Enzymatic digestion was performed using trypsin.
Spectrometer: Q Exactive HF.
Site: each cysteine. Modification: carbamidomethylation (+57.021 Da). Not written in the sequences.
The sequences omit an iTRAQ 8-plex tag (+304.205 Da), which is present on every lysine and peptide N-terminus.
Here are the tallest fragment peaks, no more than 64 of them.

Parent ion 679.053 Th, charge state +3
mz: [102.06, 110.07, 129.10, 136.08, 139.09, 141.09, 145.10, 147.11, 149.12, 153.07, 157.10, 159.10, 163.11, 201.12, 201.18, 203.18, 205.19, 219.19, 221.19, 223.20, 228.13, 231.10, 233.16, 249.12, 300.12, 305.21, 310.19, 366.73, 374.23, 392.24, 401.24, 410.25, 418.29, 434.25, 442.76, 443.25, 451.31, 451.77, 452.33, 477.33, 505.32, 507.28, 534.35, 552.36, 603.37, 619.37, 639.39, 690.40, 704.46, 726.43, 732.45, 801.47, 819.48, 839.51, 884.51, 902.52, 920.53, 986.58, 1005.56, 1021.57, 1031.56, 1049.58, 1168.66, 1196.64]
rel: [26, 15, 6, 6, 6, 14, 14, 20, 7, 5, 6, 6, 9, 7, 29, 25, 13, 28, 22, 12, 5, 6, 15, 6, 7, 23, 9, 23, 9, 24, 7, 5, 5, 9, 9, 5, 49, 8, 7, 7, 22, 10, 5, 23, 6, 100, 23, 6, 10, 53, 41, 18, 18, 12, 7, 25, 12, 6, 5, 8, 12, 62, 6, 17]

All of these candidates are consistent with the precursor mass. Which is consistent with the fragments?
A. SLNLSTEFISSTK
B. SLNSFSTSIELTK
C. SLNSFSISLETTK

A, which is SLNLSTEFISSTK. Matching the b and y ions to the spectrum gives 14 for A, 5 for B and 5 for C.

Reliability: near certain
Marked peaks:
mz,ion
102.06,E immonium
201.12,int. LS
228.13,int. LN
305.21,tag ion
392.24,b1
451.31,y1
477.33,a2
505.32,b2
534.35,y2-H2O
552.36,y2
619.37,b3
639.39,y3
704.46,a4
726.43,y4
732.45,b4
801.47,b5-H2O
819.48,b5
839.51,y5
902.52,b6-H2O
920.53,b6
986.58,y6
1021.57,a7
1031.56,b7-H2O
1049.58,b7
1196.64,b8